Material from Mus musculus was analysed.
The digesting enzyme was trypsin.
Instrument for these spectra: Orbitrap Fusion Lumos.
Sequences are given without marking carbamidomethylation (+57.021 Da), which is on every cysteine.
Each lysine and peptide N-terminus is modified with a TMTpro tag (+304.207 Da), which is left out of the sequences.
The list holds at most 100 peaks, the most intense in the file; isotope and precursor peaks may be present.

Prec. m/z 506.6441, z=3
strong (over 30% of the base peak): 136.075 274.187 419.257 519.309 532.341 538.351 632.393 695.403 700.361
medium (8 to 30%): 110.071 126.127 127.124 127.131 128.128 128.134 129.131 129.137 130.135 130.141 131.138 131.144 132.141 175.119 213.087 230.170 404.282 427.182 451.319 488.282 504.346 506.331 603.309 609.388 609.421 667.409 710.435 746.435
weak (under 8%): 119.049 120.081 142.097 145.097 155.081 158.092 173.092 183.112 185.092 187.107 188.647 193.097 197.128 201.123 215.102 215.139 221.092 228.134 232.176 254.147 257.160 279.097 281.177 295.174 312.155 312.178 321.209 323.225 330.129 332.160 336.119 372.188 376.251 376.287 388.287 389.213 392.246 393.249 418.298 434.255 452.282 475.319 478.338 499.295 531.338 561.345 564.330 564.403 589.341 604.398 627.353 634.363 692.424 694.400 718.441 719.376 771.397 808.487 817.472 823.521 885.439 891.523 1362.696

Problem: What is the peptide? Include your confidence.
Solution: NLYLTASK
ID confidence: 99%
Other contenders: none close

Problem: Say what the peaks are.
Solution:
- 126.127: reporter ion
- 127.124: reporter ion
- 127.131: reporter ion
- 128.128: reporter ion
- 128.134: reporter ion
- 129.131: reporter ion
- 129.137: reporter ion
- 130.135: reporter ion
- 130.141: reporter ion
- 131.138: reporter ion
- 131.144: reporter ion
- 132.141: reporter ion
- 136.075: imm. Y
- 419.257: b_1
- 451.319: y_1
- 504.346: a_2
- 532.341: b_2
- 538.351: y_2
- 609.388: y_3
- 667.409: a_3
- 692.424: y_4-H2O
- 695.403: b_3
- 710.435: y_4
- 808.487: b_4
- 823.521: y_5
- 891.523: b_5-H2O

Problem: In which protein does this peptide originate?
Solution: Ras-related protein Rab-34 (Rab34, Q64008), residues 245 to 252 (not unique: other genes encoding it, 1).

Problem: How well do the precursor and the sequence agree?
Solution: Calculation gives m/z 506.6443, hence an error of -0.4 ppm.